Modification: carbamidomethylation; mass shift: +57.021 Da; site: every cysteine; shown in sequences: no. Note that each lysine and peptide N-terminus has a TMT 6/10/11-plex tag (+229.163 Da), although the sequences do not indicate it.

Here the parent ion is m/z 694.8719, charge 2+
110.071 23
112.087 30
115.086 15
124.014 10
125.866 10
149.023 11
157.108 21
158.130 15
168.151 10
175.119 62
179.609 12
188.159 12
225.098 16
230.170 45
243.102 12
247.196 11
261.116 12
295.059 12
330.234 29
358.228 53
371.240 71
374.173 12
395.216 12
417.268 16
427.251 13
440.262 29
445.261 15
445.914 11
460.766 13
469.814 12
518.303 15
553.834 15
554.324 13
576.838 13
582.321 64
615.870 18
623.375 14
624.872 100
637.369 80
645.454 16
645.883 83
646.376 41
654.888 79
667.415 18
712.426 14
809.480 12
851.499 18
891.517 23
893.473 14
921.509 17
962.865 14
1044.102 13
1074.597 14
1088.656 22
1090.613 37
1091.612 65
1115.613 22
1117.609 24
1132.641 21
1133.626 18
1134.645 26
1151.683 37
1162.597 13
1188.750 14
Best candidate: QSHLRS[Phospho]PVR, probability 0.99
Modified residues: phosphorylation on S6
Elemental formula: C53[13C]4H99N19[15N]O18P
Calculated mass: 1387.7288 Da
Error: +0.3 ppm
Explained intensity: 37%
Protein's organism: Homo sapiens
Fragment matches: 110.071 = imm(H); 112.087 = imm(R-NH3); 157.108 = y1-H2O; 175.119 = y1; 230.170 = intact tag; 330.234 = a1; 358.228 = b1; 371.240 = y3; 417.268 = a2; 427.251 = b2-H2O; 440.262 = y4-H3PO4; 445.261 = b2; 460.766 = b6-H3PO4++; 554.324 = a3; 582.321 = b3; 645.883 = p-H3PO4++; 851.499 = b5

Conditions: The sample derives from Homo sapiens. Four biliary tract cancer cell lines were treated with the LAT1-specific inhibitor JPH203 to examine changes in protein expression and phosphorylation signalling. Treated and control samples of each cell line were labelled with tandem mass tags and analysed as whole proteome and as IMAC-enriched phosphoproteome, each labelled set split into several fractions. Sample details: strain: KKU-213; material: biliary tract cancer cells; extract: IMAC phosphopeptide enrichment. The peptides come from proteins digested with trypsin. Spectra were acquired on Q Exactive.